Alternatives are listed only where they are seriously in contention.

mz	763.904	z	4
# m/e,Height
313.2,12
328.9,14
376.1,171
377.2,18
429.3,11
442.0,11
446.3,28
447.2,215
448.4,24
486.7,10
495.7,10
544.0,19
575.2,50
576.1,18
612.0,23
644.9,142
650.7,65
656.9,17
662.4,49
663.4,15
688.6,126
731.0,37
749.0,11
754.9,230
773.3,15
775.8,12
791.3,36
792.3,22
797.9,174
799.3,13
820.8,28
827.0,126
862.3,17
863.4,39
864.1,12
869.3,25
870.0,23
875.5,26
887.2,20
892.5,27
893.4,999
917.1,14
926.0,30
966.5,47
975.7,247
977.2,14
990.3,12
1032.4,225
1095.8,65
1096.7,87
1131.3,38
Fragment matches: 376.1 [y1], 447.2 [y2], 575.2 [y3], 791.3 [y5], 875.5 [b16++], 926.0 [b17++], 975.7 [b18++], 1032.4 [b19++], 1095.8 [b20++], 1131.3 [b21++], 893.4 [b25+++], 869.3 [b7-NH3], 966.5 [b18-H2O++], 377.2 [y1 M+1], 448.4 [y2 M+1], 576.1 [y3 M+1], 792.3 [y5 M+1]
Top hit: (+229.16)-ALSQAGEATAGHPEEATVIQAESQAK(+229.16)
Posterior probability: 0.90
PTMs: a TMT 6/10/11-plex tag on the N-terminus and a TMT 6/10/11-plex tag on K26
Elemental formula: C124[13C]8H216N34[15N]2O46
Calculated monoisotopic mass: 3051.5879 Da
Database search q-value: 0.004
Protein: A-kinase anchor protein 5 (Akap5, D3YVF0)
Position in protein: 319-344
Protein's organism: Mus musculus
Order not fixed by the main ion series: A1-A16, E22-S23

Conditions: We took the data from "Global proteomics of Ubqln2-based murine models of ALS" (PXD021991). Organisms in this study: Homo sapiens and Mus musculus. Enzyme: trypsin. Fragmented using CID. The fragment scans are low resolution (about ±0.5 m/z).